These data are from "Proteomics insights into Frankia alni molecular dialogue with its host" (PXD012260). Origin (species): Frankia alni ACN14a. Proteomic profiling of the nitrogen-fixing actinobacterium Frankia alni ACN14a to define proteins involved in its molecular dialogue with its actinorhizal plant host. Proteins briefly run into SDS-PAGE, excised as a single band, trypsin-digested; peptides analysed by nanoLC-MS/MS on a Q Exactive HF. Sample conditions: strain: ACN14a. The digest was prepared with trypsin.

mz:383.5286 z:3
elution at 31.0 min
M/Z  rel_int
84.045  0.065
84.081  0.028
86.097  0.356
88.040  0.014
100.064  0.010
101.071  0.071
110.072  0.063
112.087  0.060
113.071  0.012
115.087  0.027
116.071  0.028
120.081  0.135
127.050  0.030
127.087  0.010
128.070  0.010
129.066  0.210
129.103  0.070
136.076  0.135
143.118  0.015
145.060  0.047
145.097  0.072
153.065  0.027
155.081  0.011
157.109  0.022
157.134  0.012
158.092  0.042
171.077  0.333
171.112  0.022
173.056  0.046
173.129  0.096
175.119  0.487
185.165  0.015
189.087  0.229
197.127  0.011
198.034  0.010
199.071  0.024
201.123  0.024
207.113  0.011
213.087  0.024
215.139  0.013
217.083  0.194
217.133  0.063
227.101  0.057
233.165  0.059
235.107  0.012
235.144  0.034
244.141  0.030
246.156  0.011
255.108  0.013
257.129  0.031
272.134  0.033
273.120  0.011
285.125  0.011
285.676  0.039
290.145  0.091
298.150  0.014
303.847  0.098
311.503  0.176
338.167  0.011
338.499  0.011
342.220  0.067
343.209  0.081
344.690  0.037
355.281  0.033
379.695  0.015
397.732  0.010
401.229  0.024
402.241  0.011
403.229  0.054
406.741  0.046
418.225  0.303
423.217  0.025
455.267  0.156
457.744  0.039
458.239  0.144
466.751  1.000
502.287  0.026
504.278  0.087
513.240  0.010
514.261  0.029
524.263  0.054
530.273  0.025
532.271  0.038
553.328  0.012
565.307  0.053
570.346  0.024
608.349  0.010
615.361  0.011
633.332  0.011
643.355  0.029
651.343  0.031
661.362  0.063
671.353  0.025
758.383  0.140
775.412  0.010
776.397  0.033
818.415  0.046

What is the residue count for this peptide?
The peptide has 9 residues.

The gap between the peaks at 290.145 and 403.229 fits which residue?
It works out to 113.084, which fits leucine or isoleucine (L/I) (residue mass 113.084).

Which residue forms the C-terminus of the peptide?
That is arginine (R).

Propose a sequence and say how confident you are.
TDPFRELDR
Confidence: secure, 99%

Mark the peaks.
84.045 is immonium E-H2O, 86.097 is immonium L/I, 88.040 is immonium D, 112.087 is immonium R-NH3, 120.081 is immonium F, 157.109 is y1-H2O, 158.092 is y1-NH3, 175.119 is y1, 189.087 is a2, 199.071 is b2-H2O, 213.087 is int DP, 217.083 is b2, 272.134 is y2-H2O, 273.120 is y2-NH3, 290.145 is y2, 311.503 is y7^3, 344.690 is y5^2, 401.229 is int PFR, 403.229 is y3, 418.225 is y6^2, 457.744 is y7-H2O^2, 458.239 is y7-NH3^2, 466.751 is y7^2, 514.261 is y4-H2O, 524.263 is y8^2, 530.273 is int PFRE, 532.271 is y4, 643.355 is int PFREL, 671.353 is y5-NH3, 758.383 is int PFRELD, 818.415 is y6-NH3